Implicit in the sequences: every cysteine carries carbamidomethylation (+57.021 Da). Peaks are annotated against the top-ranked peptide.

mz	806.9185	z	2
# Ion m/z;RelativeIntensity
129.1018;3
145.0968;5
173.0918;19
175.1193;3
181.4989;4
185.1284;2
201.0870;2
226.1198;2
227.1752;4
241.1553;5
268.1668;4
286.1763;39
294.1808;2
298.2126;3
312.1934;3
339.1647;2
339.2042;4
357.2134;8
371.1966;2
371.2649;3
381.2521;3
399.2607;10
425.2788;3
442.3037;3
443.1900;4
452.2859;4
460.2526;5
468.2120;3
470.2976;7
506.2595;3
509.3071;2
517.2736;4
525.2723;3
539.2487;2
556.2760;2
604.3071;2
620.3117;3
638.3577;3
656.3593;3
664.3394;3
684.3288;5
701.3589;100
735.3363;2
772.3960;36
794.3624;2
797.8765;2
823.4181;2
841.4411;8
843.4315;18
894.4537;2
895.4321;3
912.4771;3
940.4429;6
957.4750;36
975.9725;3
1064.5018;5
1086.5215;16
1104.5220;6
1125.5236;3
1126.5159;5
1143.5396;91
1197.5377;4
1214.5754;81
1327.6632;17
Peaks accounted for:
ion	m/z
y7	701.3589
y12	1143.5396
y13	1214.5754
b3	286.1763
y8	772.3960
y10	957.4750
b2	173.0918
y9	843.4315
y14	1327.6632
y11	1086.5215
b4	399.2607
b9	841.4411
b5	470.2976
y10-NH3	940.4429
y7-NH3	684.3288
a2	145.0968
y12-NH3	1126.5159
y4	460.2526
b5-H2O	452.2859
b3-H2O	268.1668
y5	517.2736
internal LL	227.1752
a5	442.3037
b4-H2O	381.2521
b7	656.3593
internal ALL	298.2126
y12-H2O	1125.5236
b10	912.4771
y14++	664.3394
a4	371.2649
y1	175.1193
b7-H2O	638.3577
internal PSGP	339.1647
internal AL	185.1284
y6	604.3071
b6-H2O	509.3071
Match: TALLAGENAAPSGPSTR, 0.99
Modifications: none; Chemical formula: C67H113N21O25; Error: +0.5 ppm; Matched intensity: 86%; Cleavages seen: 13 of 16; Order not fixed by the main ion series: T1-A2, P14-T16

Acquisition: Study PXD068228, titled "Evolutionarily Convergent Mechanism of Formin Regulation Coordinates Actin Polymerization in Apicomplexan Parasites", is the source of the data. Source organism: Toxoplasma gondii ME49. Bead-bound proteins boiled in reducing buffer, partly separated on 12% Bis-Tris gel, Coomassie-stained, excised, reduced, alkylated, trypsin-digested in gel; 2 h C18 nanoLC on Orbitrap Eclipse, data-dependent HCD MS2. The sample: strain: ME49; extract: in-gel tryptic digest. Cleavage enzyme: trypsin. The instrument was Orbitrap Eclipse.